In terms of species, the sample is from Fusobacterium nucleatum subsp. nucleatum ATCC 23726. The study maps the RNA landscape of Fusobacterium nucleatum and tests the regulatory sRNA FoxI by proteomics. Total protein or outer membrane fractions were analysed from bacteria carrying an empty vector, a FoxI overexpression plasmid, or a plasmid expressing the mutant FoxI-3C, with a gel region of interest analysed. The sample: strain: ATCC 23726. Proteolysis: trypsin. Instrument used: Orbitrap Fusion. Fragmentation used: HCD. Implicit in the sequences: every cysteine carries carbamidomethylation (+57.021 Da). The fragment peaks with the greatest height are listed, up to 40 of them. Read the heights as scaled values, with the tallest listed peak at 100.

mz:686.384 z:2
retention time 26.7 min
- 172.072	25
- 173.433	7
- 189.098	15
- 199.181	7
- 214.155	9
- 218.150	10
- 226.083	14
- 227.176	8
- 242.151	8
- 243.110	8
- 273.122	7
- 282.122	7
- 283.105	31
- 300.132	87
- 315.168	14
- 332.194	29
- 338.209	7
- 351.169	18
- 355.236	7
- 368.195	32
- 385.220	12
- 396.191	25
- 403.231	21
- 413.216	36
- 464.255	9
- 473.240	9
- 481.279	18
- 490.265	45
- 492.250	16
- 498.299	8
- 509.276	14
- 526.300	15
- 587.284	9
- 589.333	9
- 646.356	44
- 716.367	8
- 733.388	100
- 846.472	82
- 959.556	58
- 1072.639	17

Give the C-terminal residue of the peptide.
Lysine [K].

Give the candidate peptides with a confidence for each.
{"GNQLLISGVSANAK": "very strong"}

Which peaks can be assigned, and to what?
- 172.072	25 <b2>
- 173.433	7 <?>
- 189.098	15 <?>
- 199.181	7 <int(LL-CO)>
- 214.155	9 <int(QL-CO)>
- 218.150	10 <y2>
- 226.083	14 <?>
- 227.176	8 <int(LL)>
- 242.151	8 <int(QL)>
- 243.110	8 <int(NQ)>
- 273.122	7 <int(SAN)>
- 282.122	7 <b3-H2O>
- 283.105	31 <b3-NH3>
- 300.132	87 <b3>
- 315.168	14 <y3-NH3>
- 332.194	29 <y3>
- 338.209	7 <?>
- 351.169	18 <?>
- 355.236	7 <int(QLL)>
- 368.195	32 <?>
- 385.220	12 <y4-H2O>
- 396.191	25 <b4-NH3>
- 403.231	21 <y4>
- 413.216	36 <b4>
- 464.255	9 <?>
- 473.240	9 <y5-NH3>
- 481.279	18 <?>
- 490.265	45 <y5>
- 492.250	16 <?>
- 498.299	8 <?>
- 509.276	14 <b5-NH3>
- 526.300	15 <b5>
- 587.284	9 <?>
- 589.333	9 <y6>
- 646.356	44 <y7>
- 716.367	8 <y8-NH3>
- 733.388	100 <y8>
- 846.472	82 <y9>
- 959.556	58 <y10>
- 1072.639	17 <y11>

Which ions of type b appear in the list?
b2, b3, b4 and b5.

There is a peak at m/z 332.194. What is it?
What appears at m/z 332.194 is y3, namely the last 3 residues (NAK), charge 1+.

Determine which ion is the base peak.
That peak, m/z 733.388, is y8: the last 8 residues (SGVSANAK), charge 1+.